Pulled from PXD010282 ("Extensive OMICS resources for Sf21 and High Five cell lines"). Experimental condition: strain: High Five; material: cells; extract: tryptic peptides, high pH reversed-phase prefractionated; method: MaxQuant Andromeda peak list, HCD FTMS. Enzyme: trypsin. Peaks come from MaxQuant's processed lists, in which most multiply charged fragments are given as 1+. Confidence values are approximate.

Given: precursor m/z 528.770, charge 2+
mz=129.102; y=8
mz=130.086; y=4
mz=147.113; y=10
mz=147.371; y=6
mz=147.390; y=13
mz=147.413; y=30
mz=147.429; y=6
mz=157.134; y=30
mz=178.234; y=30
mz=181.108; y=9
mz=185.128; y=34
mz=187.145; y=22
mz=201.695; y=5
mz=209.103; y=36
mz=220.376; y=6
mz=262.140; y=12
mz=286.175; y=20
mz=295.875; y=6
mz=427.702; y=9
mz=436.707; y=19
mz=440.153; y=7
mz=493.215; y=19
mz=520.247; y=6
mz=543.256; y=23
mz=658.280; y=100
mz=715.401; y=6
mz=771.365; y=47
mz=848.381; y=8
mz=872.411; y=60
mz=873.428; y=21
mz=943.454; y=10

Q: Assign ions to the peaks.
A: 147.113 [y1+ +K] | 262.140 [y2+ +D] | 543.256 [y5+ +SHG] | 658.280 [y6+ +N(+0.98)] | 771.365 [y7+ +L] | 872.411 [y8+ +T] | 436.707 [y8++] | 943.454 [y9+ +A] | 185.128 [b2+ +LA] | 286.175 [b3+ +T] | 129.102 [y1-H2O+] | 130.086 [y1-NH3+] | 427.702 [y8-H2O++] | 157.134 [a2+]

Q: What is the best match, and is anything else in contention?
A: LATLN(+0.98)SHGDK
Confidence in the match: confident

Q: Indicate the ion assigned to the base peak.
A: m/z 658.280 is identified as y6+, representing the last 6 residues (NSHGDK), charge 1+.